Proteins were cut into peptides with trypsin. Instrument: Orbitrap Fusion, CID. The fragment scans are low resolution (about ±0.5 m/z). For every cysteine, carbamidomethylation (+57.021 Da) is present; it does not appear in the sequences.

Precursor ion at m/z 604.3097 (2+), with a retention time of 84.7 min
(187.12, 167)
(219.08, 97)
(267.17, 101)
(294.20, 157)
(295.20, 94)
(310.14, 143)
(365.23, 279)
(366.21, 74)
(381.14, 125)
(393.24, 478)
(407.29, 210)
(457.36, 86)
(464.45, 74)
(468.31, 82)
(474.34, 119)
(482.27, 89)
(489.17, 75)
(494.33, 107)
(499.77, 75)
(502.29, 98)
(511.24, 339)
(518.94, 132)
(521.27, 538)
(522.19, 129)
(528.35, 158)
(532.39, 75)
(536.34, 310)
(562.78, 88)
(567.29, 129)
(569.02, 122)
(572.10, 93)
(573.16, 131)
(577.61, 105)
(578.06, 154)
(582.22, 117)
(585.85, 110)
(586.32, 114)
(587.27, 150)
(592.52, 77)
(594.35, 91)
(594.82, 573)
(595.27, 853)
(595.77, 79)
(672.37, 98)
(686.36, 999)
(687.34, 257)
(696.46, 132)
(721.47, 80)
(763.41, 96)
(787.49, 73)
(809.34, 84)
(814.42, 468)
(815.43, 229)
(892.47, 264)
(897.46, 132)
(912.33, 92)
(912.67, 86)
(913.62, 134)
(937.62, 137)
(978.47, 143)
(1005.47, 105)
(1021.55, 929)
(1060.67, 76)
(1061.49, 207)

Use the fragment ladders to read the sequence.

Since the precursor at m/z 604.3097 has charge 2+, its neutral mass is 1206.605 Da.

Here is the y series, read from the C-terminus and starting from water plus a proton (19.018):
y2 294.20: +275.18 = perhaps C(+57.02) + D, or F + K/Q, or K/Q + M(+15.99) (order unknown)
y3 407.29: +113.09 = L/I
y4 536.34: +129.05 = E
y6 763.41: +227.07 = perhaps A + R, or K/Q + V, or L/I + N (order unknown)
y7 892.47: +129.06 = E
y8 1021.55: +129.08 = E
From: last y ion; to: whole peptide (MH+); difference: 186.06 = perhaps W, or A + D, or E + G, or S + V (order unknown)

b ions in order from the N-terminus, measured from a proton (1.007):
b ion 187.12: +186.11 = perhaps W, or A + D, or E + G, or S + V (order unknown)
b ion 672.37: +485.25 = an unread stretch
b ion 1061.49: +389.12 = an unread stretch
Difference between MH+ less water and the last b ion: 128.11 = K/Q

Joining the ladders at b 1061.49 and y 294.20: 147.07 = F

Putting the steps together: [186.11]EE[227.07]ELF(K/Q). This is not a full sequence. Read L as L or I.

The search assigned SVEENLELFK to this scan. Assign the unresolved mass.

186.11 = SV (calculated 186.100)
227.07 = NL (calculated 227.127)
Its calculated mass is 1206.613 Da, and the precursor gives 1206.605.

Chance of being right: 0.99
What each peak is: y2+ +FK at 294.20, y3+ +L at 407.29, y4+ +E at 536.34, y6+ +NL at 763.41, y7+ +E at 892.47, y8+ +E at 1021.55, y8++ at 511.24, b2+ +SV at 187.12, b6+ at 672.37, b9+ +ELF at 1061.49, b8-NH3+ at 897.46, prec-H2O++ at 595.27